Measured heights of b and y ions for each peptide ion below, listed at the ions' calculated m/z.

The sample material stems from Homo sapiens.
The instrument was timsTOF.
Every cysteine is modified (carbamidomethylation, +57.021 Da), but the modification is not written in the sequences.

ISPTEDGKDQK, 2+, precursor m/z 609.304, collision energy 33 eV
(201.123 122) <b2+>
(390.198 383) <y3+>
(518.293 185) <y4+>
(819.384 200) <y7+>
(828.410 71) <b8+>
(943.437 91) <b9+>
(1017.485 1000) <y9+>

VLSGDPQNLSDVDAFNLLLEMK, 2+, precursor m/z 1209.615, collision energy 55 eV
(472.240 282) <b5+>
(520.280 508) <y4+>
(860.491 328) <y7+>
(924.479 153) <b9+>
(1007.559 62) <y8+>
(1011.511 373) <b10+>
(1193.623 1000) <y10+>
(1292.692 333) <y11+>
(1494.751 367) <y13+>

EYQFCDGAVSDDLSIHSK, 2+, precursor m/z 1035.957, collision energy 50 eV
(371.204 582) <y3+>
(421.172 535) <b3+>
(568.240 589) <b4+>
(571.320 388) <y5+>
(684.404 744) <y6+>
(728.271 364) <b5+>
(799.431 457) <y7+>
(843.298 326) <b6+>
(900.319 341) <b7+>
(914.458 783) <y8+>
(971.356 651) <b8+>
(1001.490 1000) <y9+>
(1070.425 372) <b9+>
(1100.558 589) <y10+>
(1157.457 520) <b10+>
(1228.617 233) <y12+>

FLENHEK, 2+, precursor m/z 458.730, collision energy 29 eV
(276.155 364) <y2+>
(413.214 327) <y3+>
(527.257 498) <y4+>
(641.304 475) <b5+>
(656.300 1000) <y5+>
(769.384 226) <y6+>
(770.347 97) <b6+>

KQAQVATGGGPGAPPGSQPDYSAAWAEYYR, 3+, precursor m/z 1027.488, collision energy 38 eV
(338.182 345) <y2+>
(501.246 288) <y3+>
(526.778 695) <b12++>
(555.325 316) <b5+>
(562.296 491) <b13++>
(626.362 277) <b6+>
(630.288 215) <y4+>
(701.325 373) <y5+>
(727.410 316) <b7+>
(731.376 339) <b17++>
(746.331 418) <y12++>
(795.405 486) <b18++>
(810.360 316) <y13++>
(841.453 345) <b9+>
(853.876 542) <y14++>
(887.405 271) <y6+>
(898.474 384) <b10+>
(930.913 407) <y16++>
(958.442 537) <y7+>
(979.439 1000) <y17++>
(982.977 339) <b21++>
(1026.493 769) <b22++>
(1029.479 339) <y8+>
(1052.548 571) <b12+>
(1062.011 215) <b23++>
(1091.995 384) <y20++>
(1116.511 311) <y9+>
(1123.585 356) <b13+>
(1177.527 345) <y23++>
(1279.574 559) <y10+>
(1290.609 316) <b27++>
(1491.654 282) <y12+>

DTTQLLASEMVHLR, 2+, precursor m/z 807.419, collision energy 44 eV
(288.203 559) <y2+>
(318.130 304) <b3+>
(425.262 232) <y3+>
(446.188 573) <b4+>
(524.330 327) <y4+>
(559.272 427) <b5+>
(655.371 182) <y5+>
(672.356 127) <b6+>
(743.393 423) <b7+>
(784.413 200) <y6+>
(871.445 1000) <y7+>
(942.483 641) <y8+>
(1055.567 382) <y9+>
(1168.651 527) <y10+>

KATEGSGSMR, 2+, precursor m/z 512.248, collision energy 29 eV
(393.191 616) <y3+>
(450.213 593) <y4+>
(594.266 651) <y6+>
(718.337 884) <b8+>
(723.309 535) <y7+>
(824.357 1000) <y8+>
(895.394 570) <y9+>